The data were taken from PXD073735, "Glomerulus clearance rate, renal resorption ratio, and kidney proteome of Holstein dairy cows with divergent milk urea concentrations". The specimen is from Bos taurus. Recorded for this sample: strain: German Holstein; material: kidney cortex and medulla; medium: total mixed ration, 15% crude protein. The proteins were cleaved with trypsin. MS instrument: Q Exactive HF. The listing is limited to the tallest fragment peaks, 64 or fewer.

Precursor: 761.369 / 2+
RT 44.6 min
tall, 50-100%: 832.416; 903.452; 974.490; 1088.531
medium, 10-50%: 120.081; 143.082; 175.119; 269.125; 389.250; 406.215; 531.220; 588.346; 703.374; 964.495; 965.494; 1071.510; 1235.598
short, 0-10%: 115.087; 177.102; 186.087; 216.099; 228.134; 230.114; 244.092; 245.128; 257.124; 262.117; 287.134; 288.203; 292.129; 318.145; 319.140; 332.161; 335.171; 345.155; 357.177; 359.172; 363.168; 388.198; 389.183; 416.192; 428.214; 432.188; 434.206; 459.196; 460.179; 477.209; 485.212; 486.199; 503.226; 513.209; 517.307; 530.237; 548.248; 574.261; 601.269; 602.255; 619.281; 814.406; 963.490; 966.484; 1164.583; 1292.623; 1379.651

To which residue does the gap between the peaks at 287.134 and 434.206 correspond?
The peaks are 147.072 apart, matching phenylalanine (F) with residue mass 147.068.

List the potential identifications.
AASGFNAAEDAQTLR, probability 99%

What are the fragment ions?
903.452 y8 | 1088.531 y10 | 974.490 y9 | 832.416 y7 | 703.374 y6 | 588.346 y5 | 120.081 immonium F | 531.220 b6-NH3 | 175.119 y1 | 143.082 b2 | 269.125 b4-H2O | 389.250 y3 | 1235.598 y11 | 1071.510 y10-NH3 | 602.255 b7-NH3 | 292.129 int. SGF | 434.206 b5 | 262.117 int. FN | 416.192 b5-H2O | 1292.623 y12 | 517.307 y4 | 363.168 int. ASGF | 115.087 a2 | 619.281 b7 | 548.248 b6 | 288.203 y2 | 287.134 b4 | 530.237 b6-H2O | 601.269 b7-H2O | 230.114 b3 | 319.140 int. GFN | 186.087 int. NA | 814.406 y7-H2O | 1379.651 y13 | 257.124 int. NAA | 216.099 int. ASG

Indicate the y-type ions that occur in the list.
y1, y2, y3, y4, y5, y6, y7, y8, y9, y10, y11, y12 and y13.

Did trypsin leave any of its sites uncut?
No, none.